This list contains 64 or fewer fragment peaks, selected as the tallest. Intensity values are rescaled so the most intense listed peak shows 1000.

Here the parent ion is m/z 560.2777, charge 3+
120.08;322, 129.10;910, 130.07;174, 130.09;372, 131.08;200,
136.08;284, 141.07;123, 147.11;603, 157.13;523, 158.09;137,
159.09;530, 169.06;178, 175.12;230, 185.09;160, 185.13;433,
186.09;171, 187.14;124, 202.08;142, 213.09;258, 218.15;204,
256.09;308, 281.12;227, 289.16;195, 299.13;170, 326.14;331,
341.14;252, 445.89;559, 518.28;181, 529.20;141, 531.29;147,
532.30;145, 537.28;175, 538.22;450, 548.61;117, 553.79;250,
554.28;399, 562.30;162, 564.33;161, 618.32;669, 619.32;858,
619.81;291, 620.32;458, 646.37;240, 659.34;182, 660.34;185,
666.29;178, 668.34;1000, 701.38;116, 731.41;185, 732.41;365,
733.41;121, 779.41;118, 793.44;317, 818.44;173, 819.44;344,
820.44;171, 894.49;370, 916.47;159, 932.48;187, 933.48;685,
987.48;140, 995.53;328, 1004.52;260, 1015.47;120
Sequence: QGSAPDQTTFKNWAK
Match probability: 0.99
Chemical formula: C74H111N21O24; Error: +0.1 ppm; Explained intensity: 44%; Cleavages seen: 10 of 14; Protein match: Complement component 6, duplicate 2 (LOC127370008, A0A8C4NZE6); Position in protein: 560-574; Protein's organism: Dicentrarchus labrax; Observed mass: 1677.811 Da; Order not fixed by the main ion series: Q1-G2, S3-A4, K11-W13
What each peak is:
147.11  y1
218.15  y2
646.37  y5
793.44  y6
894.49  y7
995.53  y8
562.30  y9++
619.81  y10++
668.34  y11++
186.09  b2
129.10  y1-H2O
130.09  y1-NH3
553.79  y9-NH3++
659.34  y11-H2O++
169.06  b2-NH3
256.09  b3-NH3
326.14  b4-H2O
538.22  b6-H2O
666.29  b7-H2O
158.09  a2
554.28  p-H2O+++
120.08  imm. F
159.09  imm. W
Probable co-eluting peptide: LANSLSLENR, 2+, precursor 558.80. Ions: y1 175.12, b2 185.13, y2 289.16, y4 531.29, y5 618.32, y7 818.44, y8 932.48

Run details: The analysed material came from Dicentrarchus labrax. Digest: trypsin. For these measurements the instrument was Orbitrap Exploris 480.